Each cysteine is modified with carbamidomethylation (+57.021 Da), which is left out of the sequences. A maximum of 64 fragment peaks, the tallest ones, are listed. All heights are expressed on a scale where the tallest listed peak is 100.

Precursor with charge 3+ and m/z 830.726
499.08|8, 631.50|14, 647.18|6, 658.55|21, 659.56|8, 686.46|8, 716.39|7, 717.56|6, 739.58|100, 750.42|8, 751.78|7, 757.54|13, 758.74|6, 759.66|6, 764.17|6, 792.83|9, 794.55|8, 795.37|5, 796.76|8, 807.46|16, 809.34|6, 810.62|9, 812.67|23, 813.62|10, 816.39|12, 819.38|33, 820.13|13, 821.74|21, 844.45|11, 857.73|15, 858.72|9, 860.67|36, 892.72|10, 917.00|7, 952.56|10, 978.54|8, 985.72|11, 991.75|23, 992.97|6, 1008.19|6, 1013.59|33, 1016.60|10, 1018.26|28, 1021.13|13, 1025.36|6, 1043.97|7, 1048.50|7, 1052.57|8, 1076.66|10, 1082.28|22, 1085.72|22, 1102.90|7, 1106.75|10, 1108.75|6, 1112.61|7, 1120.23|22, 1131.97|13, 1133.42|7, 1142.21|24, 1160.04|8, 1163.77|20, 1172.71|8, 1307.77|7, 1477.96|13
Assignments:
y(6)	658.55
y(7)	757.54
y(9)	991.75
y(10)	1106.75
y(11)	1163.77
y(14)	1477.96
y(15)^2	819.38
y(18)^2	1018.26
y(19)^2	1082.28
y(20)^2	1131.97
b(8)	1013.59
b(13)^2	750.42
b(16)^2	917.00
b(18)^2	1016.60
b(20)^2	1108.75
b(21)^2	1172.71
y(15)-H2O^2	810.62
y(14)^2 or y(7)-H2O	739.58
y(6) 13C	659.56
y(7) 13C	758.74
Putative peptide: NNVKPNWCPGCGDFSVQAAIQK
Confidence: near certain
PTMs: only the fixed ones
Chemical formula: C107H164N32O33S2
Calculated monoisotopic mass: 2489.1580 Da
Matched intensity: 45%
Cleavages seen: 13 of 21
Source protein: Pyruvate ferredoxin oxidoreductase, beta subunit (porB, A0A0H3KCH0)
Location: 9-30
Taxon: Staphylococcus aureus
Neutral mass: 2489.156 Da
Stretches of unproven order: P5-W7, P9-C11, F14-S15, Q17-A18, A19-I20

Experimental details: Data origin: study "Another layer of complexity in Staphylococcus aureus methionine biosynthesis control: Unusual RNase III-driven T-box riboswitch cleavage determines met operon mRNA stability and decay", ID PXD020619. Species sampled: Staphylococcus aureus subsp. aureus str. Newman. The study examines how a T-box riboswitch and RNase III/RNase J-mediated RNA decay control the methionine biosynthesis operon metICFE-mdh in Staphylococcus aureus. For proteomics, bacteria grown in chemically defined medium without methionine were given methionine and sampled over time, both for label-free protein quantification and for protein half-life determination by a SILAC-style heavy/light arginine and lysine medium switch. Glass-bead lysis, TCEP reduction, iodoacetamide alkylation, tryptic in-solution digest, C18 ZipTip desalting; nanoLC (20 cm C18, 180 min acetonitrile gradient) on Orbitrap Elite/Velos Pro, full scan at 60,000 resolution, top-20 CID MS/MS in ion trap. Digestion protease: trypsin. The peptide ions were fragmented by CID. Fragments were measured at unit resolution, so match them within 0.5 m/z.